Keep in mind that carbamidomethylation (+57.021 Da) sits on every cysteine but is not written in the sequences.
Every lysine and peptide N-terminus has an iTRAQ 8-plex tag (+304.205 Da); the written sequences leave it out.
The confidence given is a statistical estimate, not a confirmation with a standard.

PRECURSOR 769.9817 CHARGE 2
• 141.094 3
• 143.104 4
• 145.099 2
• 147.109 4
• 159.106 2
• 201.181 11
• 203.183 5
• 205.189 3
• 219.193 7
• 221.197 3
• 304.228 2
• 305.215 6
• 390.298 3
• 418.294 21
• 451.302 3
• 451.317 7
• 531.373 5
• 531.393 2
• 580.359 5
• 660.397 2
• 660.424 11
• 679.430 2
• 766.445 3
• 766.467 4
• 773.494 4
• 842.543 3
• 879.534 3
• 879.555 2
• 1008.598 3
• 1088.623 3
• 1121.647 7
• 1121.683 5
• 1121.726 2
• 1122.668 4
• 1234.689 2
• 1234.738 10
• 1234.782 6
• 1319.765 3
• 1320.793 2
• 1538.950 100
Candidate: ILELSVEK
Confidence: 99%
Other candidates: -
Modified residues: only the fixed ones
Monoisotopic mass: 1537.9541 Da
Mass error: -3.4 ppm
Explained intensity: 29%
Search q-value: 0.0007
Measured neutral mass: 1537.949 Da
Order taken from the database: none
Fragment assignments:
- 451.317: y_1 +K
- 580.359: y_2 +E
- 679.430: y_3 +V
- 766.467: y_4 +S
- 879.555: y_5 +L
- 1008.598: y_6 +E
- 1121.683: y_7 +L
- 418.294: b_1 +I
- 531.373: b_2 +L
- 660.424: b_3 +E
- 773.494: b_4 +L
- 842.543: b_5-H2O
- 390.298: a_1
- 305.215: cleaved tag

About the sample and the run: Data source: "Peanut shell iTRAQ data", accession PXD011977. Organism of origin: Arachis hypogaea. Sample conditions: run type: fraction series; material: shell; extract: high-pH reversed-phase peptide fraction; itraq channels: mixed treatment conditions. Proteolytic enzyme: trypsin. Acquired on TripleTOF 5600.